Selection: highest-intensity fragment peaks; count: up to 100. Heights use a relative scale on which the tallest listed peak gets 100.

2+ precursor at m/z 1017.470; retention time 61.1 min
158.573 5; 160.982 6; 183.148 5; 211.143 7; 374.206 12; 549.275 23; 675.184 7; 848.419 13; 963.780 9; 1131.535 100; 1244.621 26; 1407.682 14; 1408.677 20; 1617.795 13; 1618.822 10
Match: GDDEPIYLPADAEVPYNR - probable, 90%
Matched intensity: 81%
Bond coverage: 5 of 17
Order taken from the database: G1-I6, P9-D11, A12-V14, P15-R18
Peaks accounted for: 183.148 (PI-CO internal), 211.143 (PI internal), 374.206 (PIY internal), 549.275 (y4), 848.419 (y7), 1131.535 (y10), 1244.621 (y11), 1407.682 (y12), 1408.677 (y12 13C)

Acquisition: The protease used was trypsin. These are HCD spectra acquired on Orbitrap Fusion Lumos.